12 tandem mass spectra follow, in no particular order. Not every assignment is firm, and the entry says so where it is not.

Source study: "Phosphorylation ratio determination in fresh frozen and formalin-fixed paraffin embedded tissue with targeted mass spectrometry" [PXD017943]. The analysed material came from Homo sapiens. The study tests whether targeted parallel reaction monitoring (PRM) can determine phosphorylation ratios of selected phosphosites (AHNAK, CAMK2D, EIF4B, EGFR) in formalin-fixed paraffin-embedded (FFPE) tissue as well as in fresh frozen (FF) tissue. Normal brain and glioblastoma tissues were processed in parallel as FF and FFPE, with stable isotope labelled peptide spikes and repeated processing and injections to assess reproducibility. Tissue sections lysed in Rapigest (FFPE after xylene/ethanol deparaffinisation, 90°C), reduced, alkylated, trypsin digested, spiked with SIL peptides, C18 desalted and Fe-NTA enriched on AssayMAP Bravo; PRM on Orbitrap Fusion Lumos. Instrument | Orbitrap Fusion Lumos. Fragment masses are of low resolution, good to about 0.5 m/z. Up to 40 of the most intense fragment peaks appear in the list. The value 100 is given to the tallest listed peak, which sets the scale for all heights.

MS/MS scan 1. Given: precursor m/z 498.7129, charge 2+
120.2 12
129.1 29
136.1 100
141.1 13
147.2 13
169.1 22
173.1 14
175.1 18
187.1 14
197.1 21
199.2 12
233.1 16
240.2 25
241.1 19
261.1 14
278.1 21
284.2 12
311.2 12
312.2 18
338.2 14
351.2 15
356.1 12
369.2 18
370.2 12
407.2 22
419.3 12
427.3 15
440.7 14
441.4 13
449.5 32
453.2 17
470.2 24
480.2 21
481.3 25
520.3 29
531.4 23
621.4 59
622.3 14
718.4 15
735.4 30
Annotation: y1 at 175.1, b2-NH3 at 261.1, b2 at 278.1, y2 at 338.2, a3 at 351.2, y3-H3PO4 at 407.2, p-H3PO4++ at 449.5, y4-H3PO4 at 520.3, y5-H3PO4 at 621.4, y5-H3PO4 iso1 at 622.3, y6-H3PO4 at 735.4
Match: YNTIS[Phospho]YR
Certainty: moderate
Alternatives: YNT[Phospho]ISYR, very low
These differ only in where the modification sits.

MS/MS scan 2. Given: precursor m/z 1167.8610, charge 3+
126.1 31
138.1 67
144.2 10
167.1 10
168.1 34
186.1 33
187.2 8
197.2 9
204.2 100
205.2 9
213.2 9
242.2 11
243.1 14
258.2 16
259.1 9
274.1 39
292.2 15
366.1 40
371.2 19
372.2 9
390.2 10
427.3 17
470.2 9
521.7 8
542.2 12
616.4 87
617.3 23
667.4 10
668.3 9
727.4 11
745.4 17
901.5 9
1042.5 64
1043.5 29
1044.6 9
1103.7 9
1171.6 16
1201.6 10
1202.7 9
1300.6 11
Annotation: no assignments
Match: no confident match

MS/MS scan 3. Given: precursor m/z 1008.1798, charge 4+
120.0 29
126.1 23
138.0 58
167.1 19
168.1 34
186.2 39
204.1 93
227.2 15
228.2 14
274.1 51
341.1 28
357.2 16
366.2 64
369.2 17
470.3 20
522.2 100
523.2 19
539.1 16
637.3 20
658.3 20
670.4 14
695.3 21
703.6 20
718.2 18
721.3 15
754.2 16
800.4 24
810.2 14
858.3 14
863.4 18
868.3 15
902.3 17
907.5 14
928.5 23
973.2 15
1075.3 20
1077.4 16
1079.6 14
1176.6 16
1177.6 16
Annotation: no assignments
Match: none found

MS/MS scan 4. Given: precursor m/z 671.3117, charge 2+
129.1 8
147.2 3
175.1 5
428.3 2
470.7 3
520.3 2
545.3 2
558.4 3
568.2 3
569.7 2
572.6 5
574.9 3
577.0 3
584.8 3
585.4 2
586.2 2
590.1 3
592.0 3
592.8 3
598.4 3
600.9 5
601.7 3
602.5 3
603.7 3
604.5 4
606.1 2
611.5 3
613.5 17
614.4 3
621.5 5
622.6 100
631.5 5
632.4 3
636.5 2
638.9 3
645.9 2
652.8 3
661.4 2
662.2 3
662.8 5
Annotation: no assignments
Match: none found

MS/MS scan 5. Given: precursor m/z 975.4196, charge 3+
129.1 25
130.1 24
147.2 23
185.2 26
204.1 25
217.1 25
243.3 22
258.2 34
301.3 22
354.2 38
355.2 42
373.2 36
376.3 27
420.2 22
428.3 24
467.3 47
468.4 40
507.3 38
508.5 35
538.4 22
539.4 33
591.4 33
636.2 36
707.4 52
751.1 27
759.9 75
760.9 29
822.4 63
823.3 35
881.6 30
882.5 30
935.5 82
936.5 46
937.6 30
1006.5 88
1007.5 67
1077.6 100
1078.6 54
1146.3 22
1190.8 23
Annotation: no assignments
Match: unknown

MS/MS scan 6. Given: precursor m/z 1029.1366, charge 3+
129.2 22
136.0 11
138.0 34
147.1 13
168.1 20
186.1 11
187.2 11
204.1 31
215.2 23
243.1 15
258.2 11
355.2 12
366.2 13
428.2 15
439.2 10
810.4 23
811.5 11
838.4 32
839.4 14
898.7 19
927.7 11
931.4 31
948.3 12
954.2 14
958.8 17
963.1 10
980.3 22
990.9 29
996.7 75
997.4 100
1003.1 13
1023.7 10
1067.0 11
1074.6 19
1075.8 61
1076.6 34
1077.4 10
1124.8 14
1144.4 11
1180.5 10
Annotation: no assignments
Match: no reliable match

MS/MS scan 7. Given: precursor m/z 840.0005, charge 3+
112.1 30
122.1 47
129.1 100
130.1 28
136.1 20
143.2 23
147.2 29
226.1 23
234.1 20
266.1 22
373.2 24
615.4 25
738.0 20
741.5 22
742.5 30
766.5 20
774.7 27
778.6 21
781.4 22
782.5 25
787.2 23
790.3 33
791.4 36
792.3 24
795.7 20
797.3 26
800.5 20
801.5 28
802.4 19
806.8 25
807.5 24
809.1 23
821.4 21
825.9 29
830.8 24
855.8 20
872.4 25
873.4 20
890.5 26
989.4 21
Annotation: no assignments
Match: unidentified

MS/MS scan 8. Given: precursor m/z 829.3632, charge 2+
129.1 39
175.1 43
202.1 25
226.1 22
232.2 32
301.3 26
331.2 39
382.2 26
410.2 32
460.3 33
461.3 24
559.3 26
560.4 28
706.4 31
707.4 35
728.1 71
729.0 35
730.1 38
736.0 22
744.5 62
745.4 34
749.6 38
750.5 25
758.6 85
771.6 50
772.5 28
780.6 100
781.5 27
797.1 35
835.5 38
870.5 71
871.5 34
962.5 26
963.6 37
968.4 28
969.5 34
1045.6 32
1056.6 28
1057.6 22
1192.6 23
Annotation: y1 at 175.1, b2 at 202.1, y2 at 232.2, y5 at 560.4, y7 at 744.5, y7 iso1 at 745.4, p-H3PO4++ at 780.6, y9-H3PO4 at 870.5, y9-H3PO4 iso1 at 871.5, y9 at 968.4, y10-H3PO4 at 969.5, y11-H3PO4 at 1056.6, y11-H3PO4 iso1 at 1057.6
Match: NSSNTSVGS[Phospho]PSNTIGR
Certainty: high

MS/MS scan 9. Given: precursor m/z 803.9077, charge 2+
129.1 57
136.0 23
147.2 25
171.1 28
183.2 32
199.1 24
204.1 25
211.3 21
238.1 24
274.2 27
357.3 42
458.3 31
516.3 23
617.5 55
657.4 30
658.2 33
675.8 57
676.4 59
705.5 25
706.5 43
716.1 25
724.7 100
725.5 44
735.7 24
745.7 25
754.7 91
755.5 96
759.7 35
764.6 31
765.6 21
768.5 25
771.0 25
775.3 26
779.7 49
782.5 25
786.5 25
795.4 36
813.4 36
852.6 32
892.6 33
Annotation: y1-H2O at 129.1, y1 at 147.2, b3-H2O at 238.1, y3 at 357.3, y4 at 458.3, b7 at 658.2, y12++ at 676.4, y13-H2O++ at 716.1, p-H3PO4++ at 754.7, y14++ at 768.5, y7 at 782.5
Match: ASPLSSDS[Phospho]PVKTPIK
Certainty: moderate
Alternatives: ASPLSSDSPVKT[Phospho]PIK, very low; ASPLSS[Phospho]DSPVKTPIK, very low; ASPLS[Phospho]SDSPVKTPIK, very low
These differ only in where the modification sits.

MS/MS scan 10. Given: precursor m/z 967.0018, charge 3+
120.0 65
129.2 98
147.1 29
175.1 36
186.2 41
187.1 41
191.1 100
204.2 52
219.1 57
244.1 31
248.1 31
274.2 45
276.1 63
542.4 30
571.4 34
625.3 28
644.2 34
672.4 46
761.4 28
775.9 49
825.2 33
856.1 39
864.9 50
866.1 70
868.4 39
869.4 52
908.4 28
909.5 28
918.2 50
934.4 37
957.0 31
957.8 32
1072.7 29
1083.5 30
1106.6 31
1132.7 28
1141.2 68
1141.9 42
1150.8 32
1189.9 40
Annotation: no assignments
Match: no confident match

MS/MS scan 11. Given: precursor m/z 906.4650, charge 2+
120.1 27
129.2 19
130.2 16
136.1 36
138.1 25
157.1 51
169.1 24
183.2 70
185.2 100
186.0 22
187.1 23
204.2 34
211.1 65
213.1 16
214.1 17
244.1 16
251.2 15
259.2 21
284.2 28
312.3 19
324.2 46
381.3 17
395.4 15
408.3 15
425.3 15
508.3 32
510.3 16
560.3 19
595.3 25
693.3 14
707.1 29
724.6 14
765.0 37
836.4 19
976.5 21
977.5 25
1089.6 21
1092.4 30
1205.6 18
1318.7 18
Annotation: y1-H2O at 129.2, immonium Y at 136.1, a2 at 157.1, b2 at 185.2, y2-H2O at 244.1, b3 at 284.2, b4 at 381.3, y3-NH3 at 408.3, y3 at 425.3, y4-H3PO4 at 508.3, y5-H3PO4 at 595.3, y5 at 693.3, y13++ at 765.0, y8 at 977.5, y9 at 1092.4, y10 at 1205.6, y11 at 1318.7
Match: AIVPILLDANVST[Phospho]YDK
Certainty: low
Alternatives: AIVPILLDANVS[Phospho]TYDK, low
These differ only in where the modification sits.

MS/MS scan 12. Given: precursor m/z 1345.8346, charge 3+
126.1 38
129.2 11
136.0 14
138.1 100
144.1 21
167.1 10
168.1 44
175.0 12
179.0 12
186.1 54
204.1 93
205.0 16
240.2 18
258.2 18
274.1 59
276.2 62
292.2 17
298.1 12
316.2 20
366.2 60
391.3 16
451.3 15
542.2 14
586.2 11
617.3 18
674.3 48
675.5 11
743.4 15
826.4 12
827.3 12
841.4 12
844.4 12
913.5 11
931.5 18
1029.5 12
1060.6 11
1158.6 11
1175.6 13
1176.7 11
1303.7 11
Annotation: no assignments
Match: unassigned